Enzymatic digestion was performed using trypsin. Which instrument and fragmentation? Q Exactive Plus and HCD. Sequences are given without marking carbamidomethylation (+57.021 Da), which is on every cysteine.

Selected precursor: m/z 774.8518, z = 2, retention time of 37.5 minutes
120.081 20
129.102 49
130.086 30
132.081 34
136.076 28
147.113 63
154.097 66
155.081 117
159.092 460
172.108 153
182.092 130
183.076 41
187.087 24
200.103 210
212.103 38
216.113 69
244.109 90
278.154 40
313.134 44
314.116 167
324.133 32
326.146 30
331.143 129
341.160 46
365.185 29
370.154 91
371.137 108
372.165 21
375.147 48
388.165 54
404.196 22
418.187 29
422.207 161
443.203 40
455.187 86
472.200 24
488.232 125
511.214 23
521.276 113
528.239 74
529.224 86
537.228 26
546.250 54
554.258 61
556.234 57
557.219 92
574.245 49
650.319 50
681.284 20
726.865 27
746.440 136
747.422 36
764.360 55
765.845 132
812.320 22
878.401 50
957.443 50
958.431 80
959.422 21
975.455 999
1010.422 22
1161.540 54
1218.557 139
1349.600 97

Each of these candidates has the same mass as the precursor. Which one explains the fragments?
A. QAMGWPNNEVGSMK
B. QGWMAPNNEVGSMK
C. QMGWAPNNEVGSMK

Option A: QAMGWPNNEVGSMK. b and y ions matched in the spectrum: 17 for A, 12 for B and 11 for C.

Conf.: secure, 99%
Peaks accounted for: {"y1-H2O": 129.102, "y1-NH3": 130.086, "y1": 147.113, "immonium W": 159.092, "a2": 172.108, "b2-H2O": 182.092, "b2-NH3": 183.076, "b2": 200.103, "int PN": 212.103, "int GW-CO": 216.113, "int GW": 244.109, "y2": 278.154, "b3-H2O": 313.134, "b3-NH3": 314.116, "int PNN": 326.146, "b3": 331.143, "int GWP": 341.160, "y3": 365.185, "b4-H2O": 370.154, "b4-NH3": 371.137, "int MGW": 375.147, "b4": 388.165, "y4-H2O": 404.196, "y4": 422.207, "int PNNE": 455.187, "int MGWP": 472.200, "y9 2+": 488.232, "y5": 521.276, "a5": 546.250, "int PNNEV": 554.258, "b5-H2O": 556.234, "b5-NH3": 557.219, "b5": 574.245, "y6": 650.319, "y7": 764.360, "precursor-H2O 2+": 765.845, "y8": 878.401, "y9-H2O": 957.443, "y9-NH3": 958.431, "y9": 975.455, "b9-H2O": 1010.422, "y10": 1161.540, "y11": 1218.557, "y12": 1349.600}